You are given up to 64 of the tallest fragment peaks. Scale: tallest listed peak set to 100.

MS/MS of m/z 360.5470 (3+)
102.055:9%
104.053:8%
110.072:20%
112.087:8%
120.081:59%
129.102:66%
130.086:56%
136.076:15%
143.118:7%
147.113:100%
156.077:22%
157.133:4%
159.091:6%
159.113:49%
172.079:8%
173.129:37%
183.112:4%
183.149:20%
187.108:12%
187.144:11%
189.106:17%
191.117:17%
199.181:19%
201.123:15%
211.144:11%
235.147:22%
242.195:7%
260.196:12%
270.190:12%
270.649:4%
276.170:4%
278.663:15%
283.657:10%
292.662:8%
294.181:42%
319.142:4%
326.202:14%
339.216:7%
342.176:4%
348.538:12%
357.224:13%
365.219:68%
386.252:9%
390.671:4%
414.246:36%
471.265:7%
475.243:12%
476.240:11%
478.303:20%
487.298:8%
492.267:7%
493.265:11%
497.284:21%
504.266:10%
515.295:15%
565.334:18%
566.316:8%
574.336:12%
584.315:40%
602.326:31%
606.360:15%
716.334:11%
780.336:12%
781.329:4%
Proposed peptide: RISGTSIAFK
Estimated probability: 99%
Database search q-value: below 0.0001 | Observed mass: 1078.619 Da | Stretches of unproven order: R1-I2
What each peak is:
102.055:9% = ?
104.053:8% = ?
110.072:20% = ?
112.087:8% = Imm-R-NH3
120.081:59% = Imm-F
129.102:66% = y1-H2O
130.086:56% = y1-NH3
136.076:15% = ?
143.118:7% = ?
147.113:100% = y1
156.077:22% = ?
157.133:4% = ?
159.091:6% = ?
159.113:49% = ?
172.079:8% = ?
173.129:37% = internal-IS-CO
183.112:4% = y3 2+
183.149:20% = ?
187.108:12% = ?
187.144:11% = ?
189.106:17% = ?
191.117:17% = ?
199.181:19% = ?
201.123:15% = internal-IS
211.144:11% = ?
235.147:22% = ?
242.195:7% = a2
260.196:12% = ?
270.190:12% = b2
270.649:4% = ?
276.170:4% = y2-H2O
278.663:15% = ?
283.657:10% = ?
292.662:8% = b6-H2O 2+
294.181:42% = y2
319.142:4% = ?
326.202:14% = ?
339.216:7% = b3-H2O
342.176:4% = ?
348.538:12% = ?
357.224:13% = b3
365.219:68% = y3
386.252:9% = a4
390.671:4% = ?
414.246:36% = b4
471.265:7% = ?
475.243:12% = ?
476.240:11% = ?
478.303:20% = y4
487.298:8% = a5
492.267:7% = ?
493.265:11% = ?
497.284:21% = b5-H2O
504.266:10% = ?
515.295:15% = b5
565.334:18% = y5
566.316:8% = ?
574.336:12% = a6
584.315:40% = b6-H2O
602.326:31% = b6
606.360:15% = ?
716.334:11% = ?
780.336:12% = ?
781.329:4% = ?

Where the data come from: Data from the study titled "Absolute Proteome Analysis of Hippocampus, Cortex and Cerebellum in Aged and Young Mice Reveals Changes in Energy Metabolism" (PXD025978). The sample analysed here came from Mus musculus. Experimental condition: strain: C57BL/10J; extract: SDS lysate, MED FASP LysC and trypsin digest. Cleavage enzyme: trypsin. Acquisition details: instrument Q Exactive HF, fragmentation HCD.